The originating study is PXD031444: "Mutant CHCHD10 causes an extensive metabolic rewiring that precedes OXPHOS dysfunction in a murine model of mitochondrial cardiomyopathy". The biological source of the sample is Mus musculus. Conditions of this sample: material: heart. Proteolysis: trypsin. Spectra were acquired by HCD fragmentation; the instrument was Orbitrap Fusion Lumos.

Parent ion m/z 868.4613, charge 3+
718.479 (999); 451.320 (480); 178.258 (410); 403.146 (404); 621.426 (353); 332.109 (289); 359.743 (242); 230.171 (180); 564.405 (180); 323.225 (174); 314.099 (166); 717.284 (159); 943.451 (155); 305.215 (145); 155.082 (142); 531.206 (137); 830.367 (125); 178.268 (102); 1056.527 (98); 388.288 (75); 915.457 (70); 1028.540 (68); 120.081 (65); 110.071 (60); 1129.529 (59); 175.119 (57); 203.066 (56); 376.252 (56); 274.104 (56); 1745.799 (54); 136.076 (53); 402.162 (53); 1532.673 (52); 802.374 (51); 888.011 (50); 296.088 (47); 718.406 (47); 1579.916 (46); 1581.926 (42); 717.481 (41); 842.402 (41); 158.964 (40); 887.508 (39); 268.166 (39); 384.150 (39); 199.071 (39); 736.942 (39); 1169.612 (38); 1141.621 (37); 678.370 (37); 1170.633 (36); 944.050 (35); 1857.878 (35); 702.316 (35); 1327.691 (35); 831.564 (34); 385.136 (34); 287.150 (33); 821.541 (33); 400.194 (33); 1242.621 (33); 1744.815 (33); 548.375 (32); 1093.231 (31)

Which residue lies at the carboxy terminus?
K = lysine.

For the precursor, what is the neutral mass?
Taking the proton mass 1.00728 off the m/z and then multiplying by 3 gives 2602.362 Da.

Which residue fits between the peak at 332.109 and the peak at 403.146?
The spacing of 71.037 matches alanine (A), whose residue mass is 71.037.

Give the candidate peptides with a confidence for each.
* (+42.01)-SSDAQWLTAEERDQLIPGLK(+304.21) [0.99]

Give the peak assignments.
155.082: PG internal, 199.071: b2-H2O, 203.066: SD internal, 268.166: IPG internal, 274.104: SDA internal, 305.215: cleaved tag, 314.099: b3-H2O, 332.109: b3, 359.743: y4^2+, 385.136: b4-H2O, 400.194: RDQ internal, 402.162: SDAQ internal, 403.146: b4, 451.320: y1, 531.206: b5, 564.405: y2, 621.426: y3, 717.284: b6, 718.479: y4, 736.942: y10^2+, 802.374: a7, 830.367: b7, 831.564: y5, 887.508: y13^2+, 888.011: y13^2+ M+1, 943.451: b16^2+, 944.050: y14^2+

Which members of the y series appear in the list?
y1, y2, y3, y4, y5, y10, y13 and y14.

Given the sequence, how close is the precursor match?
The deviation from the calculated m/z of 868.4594 is +2.2 ppm.

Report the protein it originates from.
Pterin-4-alpha-carbinolamine dehydratase 2 (Pcbd2, Q9CZL5), residues 35 to 54.